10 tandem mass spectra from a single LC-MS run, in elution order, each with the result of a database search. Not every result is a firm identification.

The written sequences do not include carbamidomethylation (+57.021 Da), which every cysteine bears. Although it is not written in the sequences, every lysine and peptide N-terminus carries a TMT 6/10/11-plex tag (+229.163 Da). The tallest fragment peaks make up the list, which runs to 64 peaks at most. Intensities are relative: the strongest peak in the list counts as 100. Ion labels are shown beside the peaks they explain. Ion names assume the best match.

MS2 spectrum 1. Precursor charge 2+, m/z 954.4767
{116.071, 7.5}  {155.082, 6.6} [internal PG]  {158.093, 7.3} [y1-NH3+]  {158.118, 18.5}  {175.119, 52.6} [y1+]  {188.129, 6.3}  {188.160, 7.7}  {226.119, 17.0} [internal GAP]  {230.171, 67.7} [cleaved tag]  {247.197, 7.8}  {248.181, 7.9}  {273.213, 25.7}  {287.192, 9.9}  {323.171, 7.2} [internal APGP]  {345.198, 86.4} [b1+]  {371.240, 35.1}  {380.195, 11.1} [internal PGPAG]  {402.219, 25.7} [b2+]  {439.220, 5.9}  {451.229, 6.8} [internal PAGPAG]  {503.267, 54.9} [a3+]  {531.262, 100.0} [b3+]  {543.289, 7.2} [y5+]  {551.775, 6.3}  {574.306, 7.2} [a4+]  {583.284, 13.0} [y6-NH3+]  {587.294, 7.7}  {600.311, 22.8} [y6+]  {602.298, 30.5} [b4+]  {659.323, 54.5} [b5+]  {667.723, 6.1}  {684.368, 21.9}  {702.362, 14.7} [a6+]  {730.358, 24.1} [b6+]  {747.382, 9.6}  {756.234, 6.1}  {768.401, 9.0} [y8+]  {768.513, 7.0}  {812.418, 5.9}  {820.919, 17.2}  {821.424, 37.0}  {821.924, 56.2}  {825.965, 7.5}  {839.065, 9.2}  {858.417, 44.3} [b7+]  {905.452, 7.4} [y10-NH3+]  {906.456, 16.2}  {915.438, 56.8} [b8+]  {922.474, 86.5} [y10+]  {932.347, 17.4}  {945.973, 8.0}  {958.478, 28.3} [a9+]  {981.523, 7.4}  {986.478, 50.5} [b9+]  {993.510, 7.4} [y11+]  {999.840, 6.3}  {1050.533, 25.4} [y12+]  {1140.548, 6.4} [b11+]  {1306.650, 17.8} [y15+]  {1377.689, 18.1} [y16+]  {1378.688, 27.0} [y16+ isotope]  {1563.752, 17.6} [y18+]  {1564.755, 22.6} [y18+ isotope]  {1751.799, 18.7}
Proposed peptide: DGEAGAQGAPGPAGPAGE[+14.0157]R
Assignment confidence: strong, 85%
Runners-up: none found

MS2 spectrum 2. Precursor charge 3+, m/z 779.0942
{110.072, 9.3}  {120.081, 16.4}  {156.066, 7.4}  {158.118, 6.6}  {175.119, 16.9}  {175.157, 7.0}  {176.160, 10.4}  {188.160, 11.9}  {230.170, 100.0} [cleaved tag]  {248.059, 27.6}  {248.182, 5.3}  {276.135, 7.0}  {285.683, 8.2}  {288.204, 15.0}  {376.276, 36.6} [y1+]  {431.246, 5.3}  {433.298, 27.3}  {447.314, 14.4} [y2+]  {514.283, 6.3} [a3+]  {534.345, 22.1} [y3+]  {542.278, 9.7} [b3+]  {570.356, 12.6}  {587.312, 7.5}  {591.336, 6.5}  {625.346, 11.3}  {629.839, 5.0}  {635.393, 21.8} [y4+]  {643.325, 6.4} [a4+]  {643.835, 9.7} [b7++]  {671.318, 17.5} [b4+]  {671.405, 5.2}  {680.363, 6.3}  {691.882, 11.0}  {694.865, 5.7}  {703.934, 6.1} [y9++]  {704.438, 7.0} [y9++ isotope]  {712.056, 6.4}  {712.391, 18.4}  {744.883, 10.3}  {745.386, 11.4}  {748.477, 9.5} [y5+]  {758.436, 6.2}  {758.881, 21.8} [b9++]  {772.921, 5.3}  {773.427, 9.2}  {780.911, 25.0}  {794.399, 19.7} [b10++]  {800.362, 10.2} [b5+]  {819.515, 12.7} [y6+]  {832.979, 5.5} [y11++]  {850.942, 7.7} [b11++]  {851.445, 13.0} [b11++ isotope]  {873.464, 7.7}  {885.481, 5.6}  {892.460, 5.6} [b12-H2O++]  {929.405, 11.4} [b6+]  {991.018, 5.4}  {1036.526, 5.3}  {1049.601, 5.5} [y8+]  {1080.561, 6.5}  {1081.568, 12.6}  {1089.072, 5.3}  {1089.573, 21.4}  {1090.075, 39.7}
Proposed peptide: D[-18.0106]SQEEEKTEALTSAK
Assignment confidence: moderate, 65%
Runners-up: DS[-18.0106]QEEEKTEALTSAK (very weak, 15%)
The site of the modification is ambiguous.

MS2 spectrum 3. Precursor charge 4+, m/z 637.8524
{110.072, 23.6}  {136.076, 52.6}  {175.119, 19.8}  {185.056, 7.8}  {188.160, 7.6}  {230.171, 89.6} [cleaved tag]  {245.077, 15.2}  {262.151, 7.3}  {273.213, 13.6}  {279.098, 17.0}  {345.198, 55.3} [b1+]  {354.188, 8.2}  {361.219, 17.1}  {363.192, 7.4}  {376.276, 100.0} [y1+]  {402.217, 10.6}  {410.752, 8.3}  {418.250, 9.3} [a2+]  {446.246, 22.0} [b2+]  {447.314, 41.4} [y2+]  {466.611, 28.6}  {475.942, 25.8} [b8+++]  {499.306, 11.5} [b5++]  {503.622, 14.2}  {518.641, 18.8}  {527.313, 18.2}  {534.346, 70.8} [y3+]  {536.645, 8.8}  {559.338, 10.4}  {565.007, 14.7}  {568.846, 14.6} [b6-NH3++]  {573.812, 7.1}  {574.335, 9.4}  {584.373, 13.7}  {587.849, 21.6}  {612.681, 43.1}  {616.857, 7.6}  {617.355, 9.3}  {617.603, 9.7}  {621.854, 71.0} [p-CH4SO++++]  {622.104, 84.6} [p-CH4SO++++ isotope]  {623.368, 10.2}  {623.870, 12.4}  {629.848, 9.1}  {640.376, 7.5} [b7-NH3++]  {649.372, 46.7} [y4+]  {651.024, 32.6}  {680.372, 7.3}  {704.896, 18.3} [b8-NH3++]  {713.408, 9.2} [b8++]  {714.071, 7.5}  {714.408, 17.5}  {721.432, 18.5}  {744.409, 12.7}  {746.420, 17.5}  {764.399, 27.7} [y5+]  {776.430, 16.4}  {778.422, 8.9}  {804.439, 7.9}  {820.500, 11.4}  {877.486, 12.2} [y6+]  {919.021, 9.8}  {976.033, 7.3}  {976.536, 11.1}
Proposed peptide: DTPPKRE[+14.0157]EM[+15.9949]VLDDSAK
Assignment confidence: very weak, 30%
Runners-up: DTPPKREE[+14.0157]M[+15.9949]VLDDSAK (very weak, 30%); DTPPKR[+14.0157]EEM[+15.9949]VLDDSAK (very weak, 25%)
The site of the modification is ambiguous.

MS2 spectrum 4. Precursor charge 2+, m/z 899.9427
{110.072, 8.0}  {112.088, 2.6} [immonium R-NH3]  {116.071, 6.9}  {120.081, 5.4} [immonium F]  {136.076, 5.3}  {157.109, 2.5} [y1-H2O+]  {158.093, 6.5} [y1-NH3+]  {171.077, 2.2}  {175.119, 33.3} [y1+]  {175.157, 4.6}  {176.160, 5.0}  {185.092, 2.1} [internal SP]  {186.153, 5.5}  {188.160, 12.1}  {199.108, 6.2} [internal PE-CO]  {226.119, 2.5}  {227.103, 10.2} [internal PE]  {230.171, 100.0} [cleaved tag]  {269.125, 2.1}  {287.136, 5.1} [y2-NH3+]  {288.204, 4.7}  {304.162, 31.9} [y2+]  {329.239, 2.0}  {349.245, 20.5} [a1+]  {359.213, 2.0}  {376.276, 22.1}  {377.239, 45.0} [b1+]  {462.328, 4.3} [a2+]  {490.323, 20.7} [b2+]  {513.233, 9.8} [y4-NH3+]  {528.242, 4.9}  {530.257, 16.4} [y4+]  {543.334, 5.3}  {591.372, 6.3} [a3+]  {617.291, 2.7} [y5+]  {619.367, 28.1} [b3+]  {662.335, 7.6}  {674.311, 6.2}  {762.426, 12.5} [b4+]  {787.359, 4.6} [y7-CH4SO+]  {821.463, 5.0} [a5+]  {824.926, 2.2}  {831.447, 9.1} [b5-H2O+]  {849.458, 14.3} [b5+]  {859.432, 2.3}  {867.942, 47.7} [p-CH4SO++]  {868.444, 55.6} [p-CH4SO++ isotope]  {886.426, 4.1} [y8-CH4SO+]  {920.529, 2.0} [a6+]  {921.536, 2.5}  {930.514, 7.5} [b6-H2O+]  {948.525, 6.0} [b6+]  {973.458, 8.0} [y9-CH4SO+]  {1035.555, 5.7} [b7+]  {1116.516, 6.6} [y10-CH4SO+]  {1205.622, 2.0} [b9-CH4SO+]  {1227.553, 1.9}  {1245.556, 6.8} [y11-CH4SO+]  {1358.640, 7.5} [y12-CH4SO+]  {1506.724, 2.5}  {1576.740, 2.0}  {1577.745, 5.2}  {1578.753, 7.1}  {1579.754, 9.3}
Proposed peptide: FLEE[+14.0157]SVSM[+15.9949]SPEER
Assignment confidence: strong, 90%
Runners-up: none found

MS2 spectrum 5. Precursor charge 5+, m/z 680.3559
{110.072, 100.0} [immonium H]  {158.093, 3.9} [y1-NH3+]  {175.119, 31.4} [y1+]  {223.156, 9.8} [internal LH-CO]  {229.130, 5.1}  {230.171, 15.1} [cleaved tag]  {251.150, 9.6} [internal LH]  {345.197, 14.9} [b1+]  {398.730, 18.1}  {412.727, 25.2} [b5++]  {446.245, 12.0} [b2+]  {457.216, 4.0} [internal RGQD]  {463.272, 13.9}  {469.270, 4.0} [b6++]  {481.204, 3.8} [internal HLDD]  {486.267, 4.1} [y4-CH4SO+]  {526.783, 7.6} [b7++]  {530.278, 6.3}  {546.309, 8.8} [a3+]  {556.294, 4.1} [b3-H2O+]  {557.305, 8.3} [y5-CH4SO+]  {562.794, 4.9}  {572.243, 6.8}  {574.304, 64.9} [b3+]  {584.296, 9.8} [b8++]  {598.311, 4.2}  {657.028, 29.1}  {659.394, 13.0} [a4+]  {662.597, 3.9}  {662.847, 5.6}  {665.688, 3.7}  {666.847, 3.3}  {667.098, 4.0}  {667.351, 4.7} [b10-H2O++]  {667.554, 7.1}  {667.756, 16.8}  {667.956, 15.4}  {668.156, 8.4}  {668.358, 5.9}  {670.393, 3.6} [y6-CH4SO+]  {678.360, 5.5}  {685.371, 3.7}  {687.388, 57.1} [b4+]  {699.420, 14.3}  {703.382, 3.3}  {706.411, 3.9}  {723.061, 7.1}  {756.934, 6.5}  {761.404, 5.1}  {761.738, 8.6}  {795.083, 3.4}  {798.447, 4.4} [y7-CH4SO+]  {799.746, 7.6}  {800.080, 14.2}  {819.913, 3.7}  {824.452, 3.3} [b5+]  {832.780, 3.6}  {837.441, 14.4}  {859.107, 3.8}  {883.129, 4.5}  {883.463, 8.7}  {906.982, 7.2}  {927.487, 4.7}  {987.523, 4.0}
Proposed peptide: DTQLHLDDALRGQDDLKE[+14.0157]QLAM[+15.9949]VER
Assignment confidence: very weak, 15%
Runners-up: DTQLHLDDALRGQDDLKEQLAM[+15.9949]VE[+14.0157]R (very weak, 15%); DTQLHLDDALR[+14.0157]GQDDLKEQLAM[+15.9949]VER (very weak, 5%)
The site of the modification is ambiguous.

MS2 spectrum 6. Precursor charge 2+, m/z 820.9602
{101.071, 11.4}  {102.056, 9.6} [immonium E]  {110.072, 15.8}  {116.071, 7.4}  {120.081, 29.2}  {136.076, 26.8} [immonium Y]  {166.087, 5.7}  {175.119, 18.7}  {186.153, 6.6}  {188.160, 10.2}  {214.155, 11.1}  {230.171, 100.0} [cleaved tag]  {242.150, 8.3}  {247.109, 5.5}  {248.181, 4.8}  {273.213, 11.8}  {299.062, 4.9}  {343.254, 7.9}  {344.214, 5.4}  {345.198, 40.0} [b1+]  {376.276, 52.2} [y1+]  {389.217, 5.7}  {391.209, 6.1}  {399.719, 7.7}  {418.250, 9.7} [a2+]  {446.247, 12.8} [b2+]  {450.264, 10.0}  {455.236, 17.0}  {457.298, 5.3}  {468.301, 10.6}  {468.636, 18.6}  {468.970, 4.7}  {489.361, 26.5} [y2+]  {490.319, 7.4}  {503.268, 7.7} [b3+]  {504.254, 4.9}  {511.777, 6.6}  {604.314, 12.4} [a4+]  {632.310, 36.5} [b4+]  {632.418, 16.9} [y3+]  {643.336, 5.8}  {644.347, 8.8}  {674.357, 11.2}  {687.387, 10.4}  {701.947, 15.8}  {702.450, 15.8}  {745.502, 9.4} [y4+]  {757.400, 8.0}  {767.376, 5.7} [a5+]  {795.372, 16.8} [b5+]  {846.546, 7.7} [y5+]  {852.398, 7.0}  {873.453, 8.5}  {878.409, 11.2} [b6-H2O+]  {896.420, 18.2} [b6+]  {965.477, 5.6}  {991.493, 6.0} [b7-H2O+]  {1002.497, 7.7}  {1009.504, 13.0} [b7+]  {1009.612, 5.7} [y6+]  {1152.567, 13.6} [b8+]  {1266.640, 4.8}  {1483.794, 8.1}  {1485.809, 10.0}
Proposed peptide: DTGEYTLE[+14.0157]LK
Assignment confidence: strong, 90%
Runners-up: none found

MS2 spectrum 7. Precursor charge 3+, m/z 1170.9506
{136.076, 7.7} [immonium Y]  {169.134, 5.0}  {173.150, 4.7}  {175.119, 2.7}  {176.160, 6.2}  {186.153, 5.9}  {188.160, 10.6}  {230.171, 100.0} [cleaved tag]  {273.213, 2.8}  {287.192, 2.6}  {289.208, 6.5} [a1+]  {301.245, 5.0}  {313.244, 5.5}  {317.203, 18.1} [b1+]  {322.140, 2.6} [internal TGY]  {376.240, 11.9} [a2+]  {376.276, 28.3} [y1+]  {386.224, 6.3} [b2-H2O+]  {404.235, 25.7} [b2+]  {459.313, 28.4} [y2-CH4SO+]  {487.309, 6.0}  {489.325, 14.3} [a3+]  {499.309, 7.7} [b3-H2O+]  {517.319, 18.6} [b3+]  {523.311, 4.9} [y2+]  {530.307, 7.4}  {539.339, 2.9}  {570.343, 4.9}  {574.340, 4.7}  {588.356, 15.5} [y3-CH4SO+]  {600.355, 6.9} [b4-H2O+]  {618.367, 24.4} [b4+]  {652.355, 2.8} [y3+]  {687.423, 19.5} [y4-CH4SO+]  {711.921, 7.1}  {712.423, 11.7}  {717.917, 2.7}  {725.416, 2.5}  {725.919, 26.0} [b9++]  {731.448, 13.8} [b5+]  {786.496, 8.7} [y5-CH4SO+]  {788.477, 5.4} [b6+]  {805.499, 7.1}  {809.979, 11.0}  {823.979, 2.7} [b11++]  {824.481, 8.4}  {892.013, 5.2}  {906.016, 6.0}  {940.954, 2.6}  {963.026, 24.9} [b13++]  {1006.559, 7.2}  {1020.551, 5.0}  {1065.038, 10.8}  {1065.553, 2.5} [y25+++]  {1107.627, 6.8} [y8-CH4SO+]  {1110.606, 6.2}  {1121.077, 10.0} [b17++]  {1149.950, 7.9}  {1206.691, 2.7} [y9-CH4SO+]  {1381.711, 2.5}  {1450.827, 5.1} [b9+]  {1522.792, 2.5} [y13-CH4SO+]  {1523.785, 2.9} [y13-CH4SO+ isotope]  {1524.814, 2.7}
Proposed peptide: SSITLGW[+31.9898]SKPVYDGGSDVTGYVVEM[+15.9949]K
Assignment confidence: strong, 90%
Runners-up: none found

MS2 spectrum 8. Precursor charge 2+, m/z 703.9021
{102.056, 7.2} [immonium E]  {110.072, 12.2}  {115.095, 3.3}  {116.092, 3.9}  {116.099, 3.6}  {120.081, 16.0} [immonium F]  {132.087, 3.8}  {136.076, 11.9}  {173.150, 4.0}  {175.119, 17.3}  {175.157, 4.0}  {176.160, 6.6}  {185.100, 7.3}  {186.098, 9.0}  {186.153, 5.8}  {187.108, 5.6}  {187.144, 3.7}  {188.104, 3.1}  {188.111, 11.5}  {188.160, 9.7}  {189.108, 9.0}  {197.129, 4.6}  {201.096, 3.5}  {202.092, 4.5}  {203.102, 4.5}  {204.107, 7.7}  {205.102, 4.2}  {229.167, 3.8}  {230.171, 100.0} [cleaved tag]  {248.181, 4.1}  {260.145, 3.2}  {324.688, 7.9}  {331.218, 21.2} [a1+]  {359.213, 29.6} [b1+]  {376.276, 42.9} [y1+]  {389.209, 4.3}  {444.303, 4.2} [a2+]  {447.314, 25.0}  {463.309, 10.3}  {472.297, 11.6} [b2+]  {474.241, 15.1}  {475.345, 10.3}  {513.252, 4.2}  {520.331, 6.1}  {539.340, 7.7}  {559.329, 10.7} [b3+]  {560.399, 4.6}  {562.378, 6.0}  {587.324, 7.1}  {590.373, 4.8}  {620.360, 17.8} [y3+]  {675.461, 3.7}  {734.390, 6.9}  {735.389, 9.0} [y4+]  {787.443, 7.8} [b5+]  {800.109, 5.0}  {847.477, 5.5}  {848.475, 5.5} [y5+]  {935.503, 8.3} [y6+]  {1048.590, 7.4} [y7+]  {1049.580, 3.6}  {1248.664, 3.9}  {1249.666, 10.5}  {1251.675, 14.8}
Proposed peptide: ELSLDD[-18.0106]FK
Assignment confidence: strong, 90%
Runners-up: none found

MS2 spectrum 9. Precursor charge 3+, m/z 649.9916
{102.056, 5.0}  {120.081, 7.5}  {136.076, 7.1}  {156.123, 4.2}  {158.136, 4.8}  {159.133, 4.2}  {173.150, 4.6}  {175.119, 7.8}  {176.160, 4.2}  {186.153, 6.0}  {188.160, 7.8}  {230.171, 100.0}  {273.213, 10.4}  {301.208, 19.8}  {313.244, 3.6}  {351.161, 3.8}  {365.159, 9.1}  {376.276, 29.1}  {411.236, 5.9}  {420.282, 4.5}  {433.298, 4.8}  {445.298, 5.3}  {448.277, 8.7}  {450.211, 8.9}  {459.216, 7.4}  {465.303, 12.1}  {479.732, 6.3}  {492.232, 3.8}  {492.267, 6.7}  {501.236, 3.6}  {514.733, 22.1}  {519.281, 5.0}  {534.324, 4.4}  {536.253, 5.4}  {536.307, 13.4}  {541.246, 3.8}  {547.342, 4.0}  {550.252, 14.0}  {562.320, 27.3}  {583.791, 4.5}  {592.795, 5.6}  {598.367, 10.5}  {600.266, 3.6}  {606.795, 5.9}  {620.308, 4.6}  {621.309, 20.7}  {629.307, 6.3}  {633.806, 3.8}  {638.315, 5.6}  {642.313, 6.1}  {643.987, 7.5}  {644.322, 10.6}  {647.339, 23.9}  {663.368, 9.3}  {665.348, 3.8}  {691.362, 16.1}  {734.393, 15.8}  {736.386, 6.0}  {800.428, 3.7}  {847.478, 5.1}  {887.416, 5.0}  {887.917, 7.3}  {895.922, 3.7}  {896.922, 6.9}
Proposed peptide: no peptide assigned

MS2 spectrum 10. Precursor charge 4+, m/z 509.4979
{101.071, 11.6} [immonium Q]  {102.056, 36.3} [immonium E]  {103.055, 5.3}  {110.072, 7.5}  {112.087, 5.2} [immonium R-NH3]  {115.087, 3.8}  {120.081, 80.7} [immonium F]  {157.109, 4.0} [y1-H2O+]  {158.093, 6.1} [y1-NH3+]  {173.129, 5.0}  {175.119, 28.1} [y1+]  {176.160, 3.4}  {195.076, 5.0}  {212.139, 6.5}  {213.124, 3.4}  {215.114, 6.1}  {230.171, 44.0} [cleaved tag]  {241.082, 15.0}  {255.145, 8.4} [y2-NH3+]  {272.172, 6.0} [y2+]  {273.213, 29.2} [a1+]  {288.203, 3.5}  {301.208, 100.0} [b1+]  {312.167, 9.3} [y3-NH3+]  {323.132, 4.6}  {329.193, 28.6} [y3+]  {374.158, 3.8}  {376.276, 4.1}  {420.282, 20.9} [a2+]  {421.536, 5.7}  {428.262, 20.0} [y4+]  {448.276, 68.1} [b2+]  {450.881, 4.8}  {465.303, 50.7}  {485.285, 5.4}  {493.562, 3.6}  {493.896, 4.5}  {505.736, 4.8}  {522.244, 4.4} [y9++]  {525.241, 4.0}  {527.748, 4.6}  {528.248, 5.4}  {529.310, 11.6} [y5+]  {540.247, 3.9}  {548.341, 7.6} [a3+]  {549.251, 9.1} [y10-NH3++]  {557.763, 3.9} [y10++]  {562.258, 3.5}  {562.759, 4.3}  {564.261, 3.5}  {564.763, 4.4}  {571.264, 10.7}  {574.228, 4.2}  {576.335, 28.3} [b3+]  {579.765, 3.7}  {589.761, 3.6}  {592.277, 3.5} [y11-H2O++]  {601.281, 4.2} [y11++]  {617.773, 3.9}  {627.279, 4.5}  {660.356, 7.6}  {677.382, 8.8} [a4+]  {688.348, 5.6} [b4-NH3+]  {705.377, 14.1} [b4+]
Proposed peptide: AFQEESAFLSETVGPR plus a calcium ion in place of two protons (+37.947 Da), site not determined
Assignment confidence: strong, 90%
Runners-up: none found

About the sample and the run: Source organism: Mus musculus. Sample conditions: strain: C57BL/6 background; material: tibialis anterior muscle; health: mixed: healthy and Duchenne muscular dystrophy models; time: 16 weeks of age; multiplexed genotypes: wild type, mdx, mdx52 (3 mice each); fraction: IEF fraction 33. Proteolytic enzyme: trypsin. For these measurements the instrument was Q Exactive and fragmentation was done by HCD.